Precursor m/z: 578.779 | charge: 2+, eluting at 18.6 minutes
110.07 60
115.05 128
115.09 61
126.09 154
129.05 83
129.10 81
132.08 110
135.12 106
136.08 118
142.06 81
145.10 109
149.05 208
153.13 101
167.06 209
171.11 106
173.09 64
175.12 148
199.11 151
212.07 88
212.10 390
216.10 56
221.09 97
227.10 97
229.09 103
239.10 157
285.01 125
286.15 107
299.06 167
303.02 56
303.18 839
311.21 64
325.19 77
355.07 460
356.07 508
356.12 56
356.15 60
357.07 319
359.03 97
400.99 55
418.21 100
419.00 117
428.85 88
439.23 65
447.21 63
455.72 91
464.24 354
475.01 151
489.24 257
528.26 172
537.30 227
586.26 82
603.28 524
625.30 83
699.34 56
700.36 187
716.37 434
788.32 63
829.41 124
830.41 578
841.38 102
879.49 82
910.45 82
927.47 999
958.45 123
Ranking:
  TPEEYPESAK[Label:13C(6)] (90%)
Modifications: a heavy SILAC label on K10
Elemental formula: C44[13C]6H75N11O20
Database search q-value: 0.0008
Protein match: N(G),N(G)-dimethylarginine dimethylaminohydrolase 1 (Ddah1, Q9CWS0)
Position in protein: 238-247
Measured neutral mass: 1155.543 Da
Order not shown by the fragments: P6-E7, S8-A9
Peak assignments: y1-H2O at 135.12 | imm(Y) at 136.08 | y1 at 153.13 | a2 at 171.11 | b2 at 199.11 | y3 at 311.21 | y9++ at 528.26 | y5 at 537.30 | y6 at 700.36 | y7 at 829.41 | y8 at 958.45

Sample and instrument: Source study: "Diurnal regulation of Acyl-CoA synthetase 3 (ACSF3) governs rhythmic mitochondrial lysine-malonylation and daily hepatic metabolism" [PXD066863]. Sample: Mus musculus. Conditions of this sample: material: liver; genotype: Acsf3 knockdown (sh-Acsf3); time: 21 hour; extract: anti-malonyl-lysine antibody enrichment; spike-in: heavy SILAC liver reference mix. The enzyme used for digestion was trypsin. Tandem mass spectra were obtained on Orbitrap Exploris 480 by means of HCD fragmentation.